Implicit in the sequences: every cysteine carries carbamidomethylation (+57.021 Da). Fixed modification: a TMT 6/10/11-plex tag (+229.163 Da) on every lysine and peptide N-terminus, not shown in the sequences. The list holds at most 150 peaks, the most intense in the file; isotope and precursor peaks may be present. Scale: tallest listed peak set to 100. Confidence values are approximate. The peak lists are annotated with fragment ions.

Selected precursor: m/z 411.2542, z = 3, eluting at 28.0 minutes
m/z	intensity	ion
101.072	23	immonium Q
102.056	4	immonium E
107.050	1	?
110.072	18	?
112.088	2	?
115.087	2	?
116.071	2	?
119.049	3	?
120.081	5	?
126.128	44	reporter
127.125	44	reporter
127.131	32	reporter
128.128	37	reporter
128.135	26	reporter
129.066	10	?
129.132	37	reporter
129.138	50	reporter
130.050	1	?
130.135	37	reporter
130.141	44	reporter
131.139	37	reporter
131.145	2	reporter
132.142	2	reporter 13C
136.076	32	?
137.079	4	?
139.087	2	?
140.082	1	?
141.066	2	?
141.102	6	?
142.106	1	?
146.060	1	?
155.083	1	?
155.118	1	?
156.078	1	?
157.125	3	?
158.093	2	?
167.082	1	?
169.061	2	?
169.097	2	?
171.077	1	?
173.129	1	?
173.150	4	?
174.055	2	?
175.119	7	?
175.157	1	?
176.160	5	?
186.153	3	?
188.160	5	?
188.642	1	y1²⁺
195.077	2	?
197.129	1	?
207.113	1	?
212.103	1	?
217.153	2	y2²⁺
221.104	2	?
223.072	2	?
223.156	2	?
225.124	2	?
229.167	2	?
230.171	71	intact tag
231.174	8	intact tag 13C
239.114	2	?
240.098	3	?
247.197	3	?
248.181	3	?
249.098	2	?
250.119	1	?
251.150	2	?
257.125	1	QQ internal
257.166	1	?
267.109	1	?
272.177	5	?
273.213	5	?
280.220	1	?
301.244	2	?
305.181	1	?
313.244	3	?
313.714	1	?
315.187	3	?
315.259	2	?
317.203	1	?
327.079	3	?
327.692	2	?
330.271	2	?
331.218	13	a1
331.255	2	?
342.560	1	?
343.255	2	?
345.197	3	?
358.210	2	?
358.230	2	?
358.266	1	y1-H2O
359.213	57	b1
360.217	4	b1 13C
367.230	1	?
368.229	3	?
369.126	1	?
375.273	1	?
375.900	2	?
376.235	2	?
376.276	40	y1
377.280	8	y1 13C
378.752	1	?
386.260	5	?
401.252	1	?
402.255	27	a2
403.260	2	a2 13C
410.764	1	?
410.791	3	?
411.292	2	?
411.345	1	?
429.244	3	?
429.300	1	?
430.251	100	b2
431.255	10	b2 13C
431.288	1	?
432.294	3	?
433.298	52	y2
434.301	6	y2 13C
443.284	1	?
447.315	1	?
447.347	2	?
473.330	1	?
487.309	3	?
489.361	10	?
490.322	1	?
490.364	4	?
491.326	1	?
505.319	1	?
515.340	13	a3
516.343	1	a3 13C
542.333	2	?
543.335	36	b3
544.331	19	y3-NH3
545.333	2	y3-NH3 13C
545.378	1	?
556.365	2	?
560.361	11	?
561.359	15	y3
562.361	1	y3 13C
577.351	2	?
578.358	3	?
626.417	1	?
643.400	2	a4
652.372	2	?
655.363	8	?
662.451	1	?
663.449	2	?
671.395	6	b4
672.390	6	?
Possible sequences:
#1 EALQQGK (98%)
Mods: only the fixed ones; Molecular formula: C48[13C]8H96N12[15N]2O16; Mass error: +5.7 ppm; Intensity explained: 75%; Bonds covered: 6 of 6; Protein match: Pre-B-cell leukemia transcription factor-interacting protein 1 (Pbxip1, Q3TVI8); Position in protein: 315-321; Organism: Mus musculus; Neutral mass: 1230.741 Da

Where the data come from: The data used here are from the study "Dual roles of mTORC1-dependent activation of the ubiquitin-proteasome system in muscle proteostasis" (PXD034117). The sample analysed here came from Mus musculus. Sample conditions: material: skeletal muscle. The proteins underwent trypsin digestion. Instrument for these spectra: Q Exactive HF.